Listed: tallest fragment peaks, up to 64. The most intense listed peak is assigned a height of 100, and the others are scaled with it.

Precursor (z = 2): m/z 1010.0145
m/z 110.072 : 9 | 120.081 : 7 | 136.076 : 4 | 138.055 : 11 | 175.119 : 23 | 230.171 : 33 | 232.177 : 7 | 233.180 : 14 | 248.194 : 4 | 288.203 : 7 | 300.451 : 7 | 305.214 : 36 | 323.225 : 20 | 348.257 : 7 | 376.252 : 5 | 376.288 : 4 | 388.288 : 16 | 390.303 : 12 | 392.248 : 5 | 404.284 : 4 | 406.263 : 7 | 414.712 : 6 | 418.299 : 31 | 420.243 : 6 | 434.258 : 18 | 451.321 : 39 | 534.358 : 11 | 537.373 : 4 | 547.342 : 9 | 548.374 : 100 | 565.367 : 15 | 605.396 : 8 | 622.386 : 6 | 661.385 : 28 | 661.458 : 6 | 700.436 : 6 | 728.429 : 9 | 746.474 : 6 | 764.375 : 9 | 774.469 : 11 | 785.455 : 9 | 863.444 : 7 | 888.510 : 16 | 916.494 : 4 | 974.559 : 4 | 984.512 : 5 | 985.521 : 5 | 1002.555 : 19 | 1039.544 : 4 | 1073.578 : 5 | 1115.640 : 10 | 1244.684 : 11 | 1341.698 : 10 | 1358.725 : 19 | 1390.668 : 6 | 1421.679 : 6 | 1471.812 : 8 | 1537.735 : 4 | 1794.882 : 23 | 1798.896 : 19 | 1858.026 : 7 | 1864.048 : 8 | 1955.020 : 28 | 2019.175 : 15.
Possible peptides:
- (tmtpro)-LFYGMSSEMAM(ox)K(tmtpro) | fairly confident, 85%
- (tmtpro)-LFYGMSSEM(ox)AMK(tmtpro) | doubtful, 15%
Modified residues: a TMTpro tag on the N-terminus, oxidation on M11 and a TMTpro tag on K12; Elemental formula: C77[13C]14H145N15[15N]4O25S3; Precursor error: -1.4 ppm; Intensity explained: 27%; Bonds covered: 7 of 11; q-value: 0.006; Protein match: GMP reductase 2 (GMPR2, Q9P2T1); Measured neutral mass: 2018.014 Da
Fragment annotation (first sequence): imm F at 120.081 | imm Y at 136.076 | cleaved tag at 305.214 | a1 at 390.303 | b1 at 418.299 | y1 at 451.321 | y2-CH4SO at 534.358 | a2 at 537.373 | b2 at 565.367 | y3-CH4SO at 605.396 | a3 at 700.436 | b3 at 728.429 | b4 at 785.455 | b5 at 916.494 | b6-H2O at 985.521 | y7-CH4SO at 1039.544 | y10-CH4SO at 1390.668 | b10 at 1421.679 | y11-CH4SO at 1537.735

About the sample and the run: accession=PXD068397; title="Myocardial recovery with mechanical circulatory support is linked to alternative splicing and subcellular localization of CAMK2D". Taxon: Homo sapiens. The proteins had been digested by trypsin. The spectra were recorded on Q Exactive HF-X. Multiply charged fragments may be listed at their singly charged m/z, since the data were charge-deconvoluted.